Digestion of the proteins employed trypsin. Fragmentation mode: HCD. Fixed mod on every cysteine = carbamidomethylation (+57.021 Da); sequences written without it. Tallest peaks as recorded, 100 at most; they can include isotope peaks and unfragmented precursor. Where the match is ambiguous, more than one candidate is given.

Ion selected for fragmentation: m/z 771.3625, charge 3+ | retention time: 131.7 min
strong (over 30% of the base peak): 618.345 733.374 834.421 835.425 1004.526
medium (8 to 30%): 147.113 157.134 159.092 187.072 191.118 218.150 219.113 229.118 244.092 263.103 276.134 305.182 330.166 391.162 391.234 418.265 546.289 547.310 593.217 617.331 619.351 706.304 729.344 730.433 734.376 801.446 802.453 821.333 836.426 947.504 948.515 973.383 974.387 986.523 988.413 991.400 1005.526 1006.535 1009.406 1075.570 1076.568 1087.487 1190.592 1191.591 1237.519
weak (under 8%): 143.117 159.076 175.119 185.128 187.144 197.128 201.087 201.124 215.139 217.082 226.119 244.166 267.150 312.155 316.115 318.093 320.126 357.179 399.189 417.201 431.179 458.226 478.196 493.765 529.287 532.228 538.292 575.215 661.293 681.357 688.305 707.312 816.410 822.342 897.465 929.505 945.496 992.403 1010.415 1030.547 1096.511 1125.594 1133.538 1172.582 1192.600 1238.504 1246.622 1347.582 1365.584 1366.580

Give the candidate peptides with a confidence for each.
AGFDSDLDSTLDAGLTDAELSAK
Posterior probability: 99%
Alternatives: nothing close

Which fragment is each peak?
mz,ion
147.11,y1
159.08,int(SA)
187.07,int(DA)
187.14,int(TL-28)
197.13,int(TL-18)
201.09,int(AE)
201.12,y2-17
215.14,int(TL)
217.08,int(TD)
218.15,y2
229.12,int(DL)
244.09,int(DAG)
263.10,int(FD)
276.13,b3
305.18,y3
312.16,int(TLD-18)
316.12,int(DAE)
318.09,int(DSD)
320.13,int(GFD)
330.17,int(TLD)
357.18,int(LDAG)
391.16,b4
417.20,int(LDST)
418.27,y4
431.18,int(DSDL)
478.20,b5
493.77,y10-18(2+)
529.29,y11-18(2+)
538.29,y11(2+)
547.31,y5
575.22,b6-18
593.22,b6
618.35,y6
619.35,y6 13C
688.31,b7-18
706.30,b7
707.31,b7 13C
733.37,y7
734.38,y7 13C
816.41,y8-18
821.33,b8
822.34,b8 13C
834.42,y8
835.43,y8 13C
836.43,y8 13C2
929.51,y9-18
947.50,y9
948.52,y9 13C
986.52,y10-18
991.40,b10-18
992.40,b10-18 13C
1004.53,y10
1005.53,y10 13C
1006.54,y10 13C2
1009.41,b10
1010.42,b10 13C
1075.57,y11
1076.57,y11 13C
1172.58,y12-18
1190.59,y12
1191.59,y12 13C
1192.60,y12 13C2
1237.52,b12
1347.58,b14-18
1365.58,b14
1366.58,b14 13C

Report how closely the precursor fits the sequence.
Error in ppm: -2.0 (calculated m/z 771.3641).

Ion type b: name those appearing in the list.
b3, b4, b5, b6, b7, b8, b10, b12 and b14.

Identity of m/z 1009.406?
At m/z 1009.406: b10, corresponding to the first 10 residues (AGFDSDLDST), charge 1+.